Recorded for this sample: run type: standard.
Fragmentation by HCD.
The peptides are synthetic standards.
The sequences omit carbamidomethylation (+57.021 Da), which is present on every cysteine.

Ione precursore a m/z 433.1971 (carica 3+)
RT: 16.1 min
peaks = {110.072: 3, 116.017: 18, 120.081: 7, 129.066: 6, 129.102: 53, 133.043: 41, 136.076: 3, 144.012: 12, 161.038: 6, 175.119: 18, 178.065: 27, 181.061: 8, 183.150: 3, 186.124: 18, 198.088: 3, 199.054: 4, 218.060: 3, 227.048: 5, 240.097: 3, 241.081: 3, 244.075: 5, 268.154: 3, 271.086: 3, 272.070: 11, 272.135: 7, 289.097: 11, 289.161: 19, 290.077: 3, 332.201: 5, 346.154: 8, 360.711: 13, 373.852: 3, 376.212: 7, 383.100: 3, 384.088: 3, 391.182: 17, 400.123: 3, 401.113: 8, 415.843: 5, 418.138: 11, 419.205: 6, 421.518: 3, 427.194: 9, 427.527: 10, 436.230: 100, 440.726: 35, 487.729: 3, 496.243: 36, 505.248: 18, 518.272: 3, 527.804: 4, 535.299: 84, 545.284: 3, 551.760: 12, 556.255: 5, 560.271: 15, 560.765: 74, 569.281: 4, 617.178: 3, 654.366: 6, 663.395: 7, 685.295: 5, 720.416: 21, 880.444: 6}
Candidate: CQECGKVFNR
Match confidence: 99%
Share of listed intensity explained: 71%
Bond coverage: 9 of 9
Observed mass: 1296.569 Da
Order not fixed by the main ion series: none
Ions assigned: 120.081 (Imm-F), 133.043 (a1), 175.119 (y1), 186.124 (int GK), 218.060 (int CG), 268.154 (y4^2+), 271.086 (b2-18), 272.070 (b2-17), 272.135 (y2-17), 289.097 (b2), 289.161 (y2), 332.201 (y5^2+), 346.154 (int CGK), 360.711 (y6^2+), 401.113 (b3-17), 418.138 (b3), 419.205 (y3-17), 427.194 (precursor-18^3+), 427.527 (precursor-17^3+), 436.230 (y3), 440.726 (y7^2+), 496.243 (y8-18^2+), 505.248 (y8^2+), 518.272 (y4-17), 535.299 (y4), 560.271 (y9-18^2+), 560.765 (y9-17^2+), 569.281 (y9^2+), 617.178 (b5-18), 663.395 (y5), 720.416 (y6), 880.444 (y7)